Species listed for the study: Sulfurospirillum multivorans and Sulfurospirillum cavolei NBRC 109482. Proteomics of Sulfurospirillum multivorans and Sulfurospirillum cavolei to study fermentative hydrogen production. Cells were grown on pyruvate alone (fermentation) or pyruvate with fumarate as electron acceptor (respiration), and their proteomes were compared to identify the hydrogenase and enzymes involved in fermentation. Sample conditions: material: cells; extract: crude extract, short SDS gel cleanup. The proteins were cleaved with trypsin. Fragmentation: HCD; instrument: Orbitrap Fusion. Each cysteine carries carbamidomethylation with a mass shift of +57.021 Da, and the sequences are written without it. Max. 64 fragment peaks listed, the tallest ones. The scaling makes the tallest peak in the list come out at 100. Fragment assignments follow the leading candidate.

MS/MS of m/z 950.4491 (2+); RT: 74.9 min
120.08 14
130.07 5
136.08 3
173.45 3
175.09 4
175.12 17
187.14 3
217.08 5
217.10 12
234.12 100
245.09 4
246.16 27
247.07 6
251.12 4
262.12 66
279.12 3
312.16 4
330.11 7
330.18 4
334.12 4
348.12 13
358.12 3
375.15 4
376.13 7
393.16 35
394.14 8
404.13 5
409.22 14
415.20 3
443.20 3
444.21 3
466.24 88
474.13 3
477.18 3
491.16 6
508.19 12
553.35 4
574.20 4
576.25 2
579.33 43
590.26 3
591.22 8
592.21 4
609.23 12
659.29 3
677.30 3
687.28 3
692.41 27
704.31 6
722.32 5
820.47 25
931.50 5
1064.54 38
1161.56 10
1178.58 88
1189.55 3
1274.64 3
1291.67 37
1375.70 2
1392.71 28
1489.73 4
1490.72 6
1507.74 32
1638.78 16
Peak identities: 175.12 is y1, 246.16 is y2, 409.22 is y3, 466.24 is y4, 579.33 is y5, 692.41 is y6, 820.47 is y7, 1064.54 is y9, 1178.58 is y10, 1291.67 is y11, 1392.71 is y12, 1507.74 is y13, 1638.78 is y14, 262.12 is b2, 393.16 is b3, 508.19 is b4, 609.23 is b5, 722.32 is b6, 931.50 is y8-H2O, 1161.56 is y10-NH3, 1274.64 is y11-NH3, 1375.70 is y12-NH3, 1489.73 is y13-H2O, 1490.72 is y13-NH3, 245.09 is b2-NH3, 375.15 is b3-H2O, 376.13 is b3-NH3, 491.16 is b4-NH3, 591.22 is b5-H2O, 592.21 is b5-NH3, 704.31 is b6-H2O, 234.12 is a2, 217.08 is int. DT, 247.07 is int. MD, 251.12 is int. FM-CO, 279.12 is int. FM, 330.11 is int. MDT-H2O, 348.12 is int. MDT, 394.14 is int. FMD, 444.21 is int. DTLN, 120.08 is immonium F, 136.08 is immonium Y
What it could be:
1) NFMDTLNDEQLLGYAR	99%
Chemical formula: C82H126N22O28S; Precursor mass error: +0.2 ppm; Intensity explained: 91%; Bonds covered: 13 of 15; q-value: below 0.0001; Protein match: DNA-directed RNA polymerase subunit beta (rpoB, A0AA86AJL6); Measured neutral mass: 1898.884 Da